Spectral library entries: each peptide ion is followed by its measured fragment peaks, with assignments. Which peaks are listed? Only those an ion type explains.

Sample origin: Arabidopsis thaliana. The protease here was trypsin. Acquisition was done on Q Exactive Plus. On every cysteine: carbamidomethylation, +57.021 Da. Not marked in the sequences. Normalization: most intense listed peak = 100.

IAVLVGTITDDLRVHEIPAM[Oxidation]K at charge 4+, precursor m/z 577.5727
129.10 | 20.9 = y1-H2O
130.09 | 7.0 = y1-NH3
147.11 | 17.7 = y1
157.13 | 72.7 = a2
185.13 | 100.0 = b2
230.15 | 6.5 = y2-CH4SO
240.13 | 7.0 = int(VGT-H2O)
258.14 | 9.4 = int(VGT)
284.20 | 66.2 = b3
294.15 | 12.5 = y2
316.13 | 9.7 = int(PAM[Oxidation])
383.26 | 7.4 = int(AVLV)
397.28 | 12.2 = b4
398.24 | 37.8 = y4-CH4SO
462.23 | 62.5 = y4
575.32 | 7.6 = y5
605.33 | 7.0 = y10^2
704.36 | 6.4 = y6
770.90 | 15.6 = y13^2
906.45 | 10.4 = y16^2
Assignment confidence: secure, 99%